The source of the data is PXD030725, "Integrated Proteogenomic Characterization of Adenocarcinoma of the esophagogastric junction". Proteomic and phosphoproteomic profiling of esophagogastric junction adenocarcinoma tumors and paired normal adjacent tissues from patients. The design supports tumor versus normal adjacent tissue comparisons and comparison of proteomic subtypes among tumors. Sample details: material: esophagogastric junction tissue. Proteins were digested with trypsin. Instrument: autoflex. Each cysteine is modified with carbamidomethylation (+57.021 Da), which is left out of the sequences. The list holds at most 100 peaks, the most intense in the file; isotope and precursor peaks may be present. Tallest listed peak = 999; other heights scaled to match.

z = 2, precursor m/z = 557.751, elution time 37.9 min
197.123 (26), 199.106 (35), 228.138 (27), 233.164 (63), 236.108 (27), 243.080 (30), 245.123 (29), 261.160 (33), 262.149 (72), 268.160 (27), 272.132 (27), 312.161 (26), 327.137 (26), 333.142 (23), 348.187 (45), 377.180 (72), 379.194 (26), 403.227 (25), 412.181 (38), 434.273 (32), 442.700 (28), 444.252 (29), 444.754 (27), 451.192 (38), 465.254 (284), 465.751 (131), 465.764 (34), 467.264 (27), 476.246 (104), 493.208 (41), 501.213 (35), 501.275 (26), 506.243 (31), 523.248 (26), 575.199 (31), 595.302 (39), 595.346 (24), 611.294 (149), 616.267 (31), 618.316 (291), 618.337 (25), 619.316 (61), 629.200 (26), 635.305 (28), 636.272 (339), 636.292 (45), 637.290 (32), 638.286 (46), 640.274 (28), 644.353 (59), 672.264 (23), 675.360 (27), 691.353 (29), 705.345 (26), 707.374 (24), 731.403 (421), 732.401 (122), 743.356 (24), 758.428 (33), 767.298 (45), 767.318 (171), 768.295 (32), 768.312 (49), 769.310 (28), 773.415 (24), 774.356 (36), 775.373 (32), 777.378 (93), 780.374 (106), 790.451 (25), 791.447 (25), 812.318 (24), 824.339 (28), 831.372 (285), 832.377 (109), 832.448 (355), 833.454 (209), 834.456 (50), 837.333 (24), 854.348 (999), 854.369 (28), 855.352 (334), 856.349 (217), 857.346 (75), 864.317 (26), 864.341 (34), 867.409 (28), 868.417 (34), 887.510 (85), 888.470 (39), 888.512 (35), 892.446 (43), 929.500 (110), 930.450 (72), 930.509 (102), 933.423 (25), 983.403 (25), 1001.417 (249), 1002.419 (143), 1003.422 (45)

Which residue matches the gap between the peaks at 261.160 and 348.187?
The gap equals 87.027 and corresponds to serine (S), which has a residue mass of 87.032.

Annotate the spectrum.
* 262.149 = y2
* 377.180 = y3
* 476.246 = y4
* 636.272 = y5
* 767.318 = y6
* 854.348 = y7
* 1001.417 = y8
* 501.213 = y8 2+
* 261.160 = b2
* 348.187 = b3
* 245.123 = y2-NH3
* 983.403 = y8-H2O
* 233.164 = a2
* 855.352 = y7 13C
* 856.349 = y7 13C2
* 857.346 = y7 13C3
* 1002.419 = y8 13C
* 1003.422 = y8 13C2

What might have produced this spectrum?
  IFSMCVDSR | 99%

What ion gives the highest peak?
The signal at m/z 854.348 is annotated y7: the last 7 residues (SMCVDSR), charge 1+.

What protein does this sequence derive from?
VPS35 endosomal protein-sorting factor-like (VPS35L, Q7Z3J2), residues 249 to 257.

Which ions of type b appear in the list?
b2 and b3.